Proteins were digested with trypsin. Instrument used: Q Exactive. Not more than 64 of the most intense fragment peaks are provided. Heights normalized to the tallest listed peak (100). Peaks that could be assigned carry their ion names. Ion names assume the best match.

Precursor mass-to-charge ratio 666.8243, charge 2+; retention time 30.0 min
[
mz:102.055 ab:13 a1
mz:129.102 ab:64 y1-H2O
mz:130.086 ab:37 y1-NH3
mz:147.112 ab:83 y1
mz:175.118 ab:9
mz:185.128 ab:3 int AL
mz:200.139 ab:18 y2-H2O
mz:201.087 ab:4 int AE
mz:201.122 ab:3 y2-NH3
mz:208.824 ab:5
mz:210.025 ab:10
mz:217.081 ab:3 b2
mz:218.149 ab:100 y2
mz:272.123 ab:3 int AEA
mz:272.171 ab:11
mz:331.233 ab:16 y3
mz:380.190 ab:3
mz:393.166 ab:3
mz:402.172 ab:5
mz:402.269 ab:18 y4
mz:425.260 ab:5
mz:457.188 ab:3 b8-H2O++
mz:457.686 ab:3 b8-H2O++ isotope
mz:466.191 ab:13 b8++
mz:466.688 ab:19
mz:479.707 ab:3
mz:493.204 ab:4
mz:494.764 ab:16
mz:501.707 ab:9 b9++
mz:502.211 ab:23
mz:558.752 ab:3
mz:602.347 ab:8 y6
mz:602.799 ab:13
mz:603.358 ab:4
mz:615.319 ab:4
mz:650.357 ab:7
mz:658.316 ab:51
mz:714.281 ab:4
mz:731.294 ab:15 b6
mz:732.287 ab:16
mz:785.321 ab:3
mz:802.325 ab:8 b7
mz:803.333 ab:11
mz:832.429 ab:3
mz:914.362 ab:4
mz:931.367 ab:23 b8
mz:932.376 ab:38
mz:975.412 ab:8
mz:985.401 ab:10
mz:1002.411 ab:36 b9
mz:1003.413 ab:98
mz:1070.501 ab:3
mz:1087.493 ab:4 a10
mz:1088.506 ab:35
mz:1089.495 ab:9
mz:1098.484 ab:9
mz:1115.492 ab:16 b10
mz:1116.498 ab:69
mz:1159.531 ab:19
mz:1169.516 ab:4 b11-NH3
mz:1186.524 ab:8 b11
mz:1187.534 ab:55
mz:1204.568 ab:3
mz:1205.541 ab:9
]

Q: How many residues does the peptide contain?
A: The peptide is 12 residues long.

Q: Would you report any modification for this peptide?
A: Negative.

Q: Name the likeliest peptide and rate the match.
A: ESERNDAEALAK - 0.99

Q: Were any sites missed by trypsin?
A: The peptide has 1, after R4.